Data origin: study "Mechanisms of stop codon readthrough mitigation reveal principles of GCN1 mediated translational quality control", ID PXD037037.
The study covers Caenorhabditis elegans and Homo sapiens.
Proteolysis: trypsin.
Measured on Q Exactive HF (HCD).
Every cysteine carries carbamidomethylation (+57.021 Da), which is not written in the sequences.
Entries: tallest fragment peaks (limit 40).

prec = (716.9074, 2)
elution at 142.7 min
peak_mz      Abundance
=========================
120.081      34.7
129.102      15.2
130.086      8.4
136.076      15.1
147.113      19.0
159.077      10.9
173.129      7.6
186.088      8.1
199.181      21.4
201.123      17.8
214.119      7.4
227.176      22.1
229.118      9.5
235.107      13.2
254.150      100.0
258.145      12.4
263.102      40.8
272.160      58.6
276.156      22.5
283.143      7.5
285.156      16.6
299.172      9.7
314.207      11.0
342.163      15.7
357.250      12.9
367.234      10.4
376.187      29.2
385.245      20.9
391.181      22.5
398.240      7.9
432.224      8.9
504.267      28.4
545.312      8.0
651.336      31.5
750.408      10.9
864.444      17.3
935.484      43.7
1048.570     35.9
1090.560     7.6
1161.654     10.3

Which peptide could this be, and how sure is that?
- ASLLLANVFLDEK, 0.99

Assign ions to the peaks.
F immonium 120.08 | y1-H2O 129.10 | y1-NH3 130.09 | y1 147.11 | b2 159.08 | internal SL-CO 173.13 | internal AN 186.09 | internal LL-CO 199.18 | internal SL 201.12 | internal NV 214.12 | internal LL 227.18 | internal LD 229.12 | b3-H2O 254.15 | y2-H2O 258.15 | b3 272.16 | y2 276.16 | internal ANV 285.16 | internal LAN 299.17 | internal SLL 314.21 | a4 357.25 | b4-H2O 367.23 | internal FLD 376.19 | b4 385.25 | y3 391.18 | internal LANV 398.24 | internal ANVF 432.22 | y4 504.27 | y5 651.34 | y6 750.41 | y7 864.44 | y8 935.48 | y9 1048.57 | y10 1161.65

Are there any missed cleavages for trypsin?
Zero.

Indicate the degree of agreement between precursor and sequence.
Using the theoretical m/z of 716.9059, one obtains an error of +2.0 ppm.

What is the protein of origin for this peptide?
Eukaryotic translation initiation factor 5 (C37C3.2, Q22918, Caenorhabditis elegans), residues 261 to 273.